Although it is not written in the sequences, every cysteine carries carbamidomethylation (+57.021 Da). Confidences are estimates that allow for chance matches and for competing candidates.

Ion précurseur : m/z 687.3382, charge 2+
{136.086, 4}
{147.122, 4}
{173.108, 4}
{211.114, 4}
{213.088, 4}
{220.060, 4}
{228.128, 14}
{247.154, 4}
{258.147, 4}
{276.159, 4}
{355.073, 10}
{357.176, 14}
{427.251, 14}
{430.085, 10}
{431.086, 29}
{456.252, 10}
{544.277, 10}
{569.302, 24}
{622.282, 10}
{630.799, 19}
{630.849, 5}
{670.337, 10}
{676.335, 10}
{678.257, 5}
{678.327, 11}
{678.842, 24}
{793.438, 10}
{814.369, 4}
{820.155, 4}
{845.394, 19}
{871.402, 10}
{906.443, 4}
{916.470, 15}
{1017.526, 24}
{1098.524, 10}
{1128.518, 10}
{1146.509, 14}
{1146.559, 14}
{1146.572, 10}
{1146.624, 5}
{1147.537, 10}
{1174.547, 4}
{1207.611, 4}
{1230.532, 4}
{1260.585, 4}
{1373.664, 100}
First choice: LNETAFEHGVEK
Est. probability: 99%
PTMs: none
Calculated monoisotopic mass: 1372.6623 Da
Explained intensity: 27%
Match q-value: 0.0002
Residues whose order the peaks leave open: A5-F6, H8-V10, E11-K12
Identified fragments:
569.302 y5
630.799 y11²⁺
916.470 y8
357.176 b3
1146.559 y10
678.327 parent-H2O²⁺
622.282 y11-NH3²⁺
676.335 b6
1098.524 b10
1128.518 y10-H2O
1260.585 y11
258.147 y2-H2O
276.159 y2

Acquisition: The sample: organism: Schwanniomyces etchellsii; strain: CECT 11406; material: yeast cells. Protease for the digest: trypsin. The spectra were recorded on TripleTOF 6600+.